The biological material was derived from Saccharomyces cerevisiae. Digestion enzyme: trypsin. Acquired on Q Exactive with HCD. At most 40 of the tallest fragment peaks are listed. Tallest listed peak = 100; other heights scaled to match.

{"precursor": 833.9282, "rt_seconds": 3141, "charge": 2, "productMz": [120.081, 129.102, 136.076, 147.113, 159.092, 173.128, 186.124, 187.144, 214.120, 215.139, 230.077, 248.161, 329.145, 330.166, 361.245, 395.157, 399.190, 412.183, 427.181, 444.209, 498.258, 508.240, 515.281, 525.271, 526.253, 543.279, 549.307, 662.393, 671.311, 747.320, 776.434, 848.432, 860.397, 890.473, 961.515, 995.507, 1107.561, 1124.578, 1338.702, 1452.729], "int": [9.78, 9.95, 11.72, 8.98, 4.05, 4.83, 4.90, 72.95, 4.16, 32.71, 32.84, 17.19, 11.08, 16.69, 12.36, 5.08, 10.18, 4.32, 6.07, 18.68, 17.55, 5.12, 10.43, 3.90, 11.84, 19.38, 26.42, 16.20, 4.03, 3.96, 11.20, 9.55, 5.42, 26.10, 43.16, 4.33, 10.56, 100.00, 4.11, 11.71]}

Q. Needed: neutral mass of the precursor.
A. By the relation M = (m/z − 1.00728) × 2, M is 1665.842 Da.

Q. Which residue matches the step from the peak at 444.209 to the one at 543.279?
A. Spacing 99.070 -> valine (V), residue mass 99.068.

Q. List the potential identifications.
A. TLDNVYANNLGMLTK
Confidence in the match: 99%

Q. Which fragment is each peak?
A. 129.10 y1-H2O; 136.08 immonium Y; 147.11 y1; 186.12 int(NV-CO); 187.14 a2; 214.12 int(NV); 215.14 b2; 230.08 int(DN); 248.16 y2; 329.15 int(DNV); 330.17 b3; 361.25 y3; 427.18 b4-NH3; 444.21 b4; 515.28 a5; 525.27 b5-H2O; 526.25 b5-NH3; 543.28 b5; 549.31 y5; 662.39 y6; 776.43 y7; 890.47 y8; 961.52 y9; 1107.56 y10-NH3; 1124.58 y10; 1452.73 y13

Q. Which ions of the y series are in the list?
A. y1, y2, y3, y5, y6, y7, y8, y9, y10 and y13.

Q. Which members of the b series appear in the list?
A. b2, b3, b4 and b5.

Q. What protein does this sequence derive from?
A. N-alpha-acetyltransferase NAT5 (NAT5, Q08689), residues 7 to 21.

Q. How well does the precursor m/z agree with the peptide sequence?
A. Against the calculated m/z of 833.9271, the error is +1.3 ppm.